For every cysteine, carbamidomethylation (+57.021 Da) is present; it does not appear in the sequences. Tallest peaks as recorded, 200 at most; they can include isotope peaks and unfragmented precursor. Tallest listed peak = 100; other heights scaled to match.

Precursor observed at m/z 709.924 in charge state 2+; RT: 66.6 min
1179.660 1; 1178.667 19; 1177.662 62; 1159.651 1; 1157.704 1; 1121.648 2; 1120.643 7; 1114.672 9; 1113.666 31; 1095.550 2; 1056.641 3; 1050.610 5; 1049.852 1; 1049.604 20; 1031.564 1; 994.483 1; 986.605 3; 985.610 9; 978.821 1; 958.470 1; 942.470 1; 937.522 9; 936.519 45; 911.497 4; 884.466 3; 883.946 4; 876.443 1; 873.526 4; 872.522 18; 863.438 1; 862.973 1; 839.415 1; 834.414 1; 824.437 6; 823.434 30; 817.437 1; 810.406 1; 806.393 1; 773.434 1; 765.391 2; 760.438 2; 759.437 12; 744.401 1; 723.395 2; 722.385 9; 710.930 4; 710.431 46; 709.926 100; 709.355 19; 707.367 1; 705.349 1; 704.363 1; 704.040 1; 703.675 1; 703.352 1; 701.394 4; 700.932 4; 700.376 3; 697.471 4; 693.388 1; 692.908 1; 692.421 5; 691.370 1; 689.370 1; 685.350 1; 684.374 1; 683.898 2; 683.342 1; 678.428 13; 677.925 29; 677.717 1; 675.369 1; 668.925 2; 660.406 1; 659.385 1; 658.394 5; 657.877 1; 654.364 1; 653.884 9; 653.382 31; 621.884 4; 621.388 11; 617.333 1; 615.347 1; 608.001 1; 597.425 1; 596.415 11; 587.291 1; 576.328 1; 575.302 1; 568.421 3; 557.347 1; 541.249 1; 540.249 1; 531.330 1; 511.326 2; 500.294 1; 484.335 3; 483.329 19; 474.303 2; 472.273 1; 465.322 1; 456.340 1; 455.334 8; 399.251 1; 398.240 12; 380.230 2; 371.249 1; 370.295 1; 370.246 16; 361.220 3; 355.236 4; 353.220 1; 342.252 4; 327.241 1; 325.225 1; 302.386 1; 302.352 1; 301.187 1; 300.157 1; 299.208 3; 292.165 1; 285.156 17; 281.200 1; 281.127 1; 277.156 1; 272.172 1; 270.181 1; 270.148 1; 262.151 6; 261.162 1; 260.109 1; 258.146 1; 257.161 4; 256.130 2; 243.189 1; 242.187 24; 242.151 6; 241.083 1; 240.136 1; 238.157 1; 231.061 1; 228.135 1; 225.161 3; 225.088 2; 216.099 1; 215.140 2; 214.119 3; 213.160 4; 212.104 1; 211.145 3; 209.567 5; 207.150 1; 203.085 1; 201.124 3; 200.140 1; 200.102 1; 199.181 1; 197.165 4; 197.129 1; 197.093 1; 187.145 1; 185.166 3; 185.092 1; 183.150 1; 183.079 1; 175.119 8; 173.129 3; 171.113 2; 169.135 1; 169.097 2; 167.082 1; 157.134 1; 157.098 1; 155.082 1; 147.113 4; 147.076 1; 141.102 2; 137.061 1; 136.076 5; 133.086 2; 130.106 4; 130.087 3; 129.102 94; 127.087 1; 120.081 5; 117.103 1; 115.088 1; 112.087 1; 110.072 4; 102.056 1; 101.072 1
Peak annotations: 175.119 y1 +R, 262.151 y2 +S, 361.220 y3 +V, 474.303 y4 +L, 722.385 y6 +TM(+15.99), 823.434 y7 +T, 936.519 y8 +L, 1049.604 y9 +I, 1120.643 y10 +A, 1177.662 y11 +G, 653.382 y12^2+ +K, 242.187 b2 +LK, 299.208 b3 +G, 370.246 b4 +A, 483.329 b5 +I, 596.415 b6 +L, 1157.704 b11, 658.394 y6-64, 759.437 y7-64, 872.522 y8-64, 985.610 y9-64, 1056.641 y10-64, 1113.666 y11-64, 1159.651 y11-18, 621.388 y12-64^2+, 225.161 b2-17, 281.200 b3-18, 353.220 b4-17, 465.322 b5-18, 342.252 a4, 455.334 a5, 568.421 a6, 677.925 p-64^2+, 709.926 p^2+, 185.166 LV-28 internal, 187.145 LT-28 internal, 197.129 LT-18 internal, 213.160 LV internal, 215.140 LT internal, 242.151 GAI internal, 257.161 KGA internal, 355.236 GAIL internal, 112.087 imm(R-17), 243.189 b2 iso1, 371.249 b4 iso1, 456.340 a5 iso1, 484.335 b5 iso1, 621.884 y12-64^2+ iso1, 653.884 y12^2+ iso1, 678.428 p-64^2+ iso1, 710.431 p^2+ iso1, 710.930 p^2+ iso2, 723.395 y6 iso1, 760.438 y7-64 iso1, 824.437 y7 iso1, 873.526 y8-64 iso1, 937.522 y8 iso1, 986.605 y9-64 iso1, 1050.610 y9 iso1, 1114.672 y11-64 iso1, 1121.648 y10 iso1, 1178.667 y11 iso1, 1179.660 y11 iso2
Interpretation: LKGAILTTM(+15.99)LVSR
Match confidence: very strong
Chemical formula: C62H115N17O18S | Calculated monoisotopic mass: 1417.8327 Da | From protein: Calcium/calmodulin-dependent protein kinase type II subunit gamma (CAMK2G, Q13555) | Species: Homo sapiens | Observed mass: 1417.833 Da

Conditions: Species: Homo sapiens. Recorded for this sample: material: cultured breast cancer cells. Protease used: trypsin. MS2 fragmentation method: HCD.